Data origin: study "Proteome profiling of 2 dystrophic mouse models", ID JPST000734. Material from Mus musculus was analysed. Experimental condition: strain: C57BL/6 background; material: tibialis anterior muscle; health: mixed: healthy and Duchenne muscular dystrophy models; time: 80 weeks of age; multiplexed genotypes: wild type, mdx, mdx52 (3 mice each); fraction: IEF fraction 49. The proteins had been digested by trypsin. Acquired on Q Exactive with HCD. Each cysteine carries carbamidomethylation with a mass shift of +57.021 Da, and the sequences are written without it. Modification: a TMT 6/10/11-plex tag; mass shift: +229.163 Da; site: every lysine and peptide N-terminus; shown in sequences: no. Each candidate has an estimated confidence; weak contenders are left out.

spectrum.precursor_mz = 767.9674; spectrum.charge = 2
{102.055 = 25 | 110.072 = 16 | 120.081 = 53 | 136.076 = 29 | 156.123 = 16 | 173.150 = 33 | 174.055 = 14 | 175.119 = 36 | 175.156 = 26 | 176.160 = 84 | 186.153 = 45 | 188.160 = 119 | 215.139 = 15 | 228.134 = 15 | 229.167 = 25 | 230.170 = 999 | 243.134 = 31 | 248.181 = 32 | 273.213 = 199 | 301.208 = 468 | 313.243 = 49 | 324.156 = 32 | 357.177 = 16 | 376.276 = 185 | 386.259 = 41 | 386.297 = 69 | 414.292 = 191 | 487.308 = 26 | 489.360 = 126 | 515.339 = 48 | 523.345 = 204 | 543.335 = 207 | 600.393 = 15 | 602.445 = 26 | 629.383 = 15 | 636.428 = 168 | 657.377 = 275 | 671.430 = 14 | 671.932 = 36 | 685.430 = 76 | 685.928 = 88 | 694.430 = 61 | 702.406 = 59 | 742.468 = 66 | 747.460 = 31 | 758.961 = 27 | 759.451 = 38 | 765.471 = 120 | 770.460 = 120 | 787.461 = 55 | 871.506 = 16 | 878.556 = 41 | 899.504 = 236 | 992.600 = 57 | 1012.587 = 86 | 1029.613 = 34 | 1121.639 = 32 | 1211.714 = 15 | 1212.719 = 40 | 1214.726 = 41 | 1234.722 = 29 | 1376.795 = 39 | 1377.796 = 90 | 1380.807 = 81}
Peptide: ALENIELKF (confidence 99%)
Mods: only the fixed ones
Formula: C66[13C]8H121N13[15N]2O19
Theoretical neutral mass: 1533.9172 Da
Mass error: +2.0 ppm
Cleavages seen: 8 of 8
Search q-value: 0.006
Source protein: Large ribosomal subunit protein uL3-like (Rpl3l, E9PWZ3)
Species: Mus musculus
Explained peaks: [(230.170, "intact tag"), (301.208, "b1"), (657.377, "b4"), (899.504, "b6"), (543.335, "b3"), (523.345, "y2"), (273.213, "a1"), (414.292, "b2"), (636.428, "y3"), (765.471, "y4"), (770.460, "b5"), (685.928, "b8^2 13C"), (1012.587, "b7"), (685.430, "b8^2"), (386.297, "a2"), (742.468, "a5"), (992.600, "y6"), (120.081, "imm F"), (515.339, "a3"), (878.556, "y5"), (759.451, "p-17^2"), (1121.639, "y7"), (747.460, "y4-18"), (243.134, "int. LE"), (1234.722, "y8"), (758.961, "p-18^2"), (102.055, "imm E"), (357.177, "int. LEN"), (871.506, "a6"), (600.393, "int. ELK"), (215.139, "int. LE-28"), (629.383, "a4"), (228.134, "int. NI")]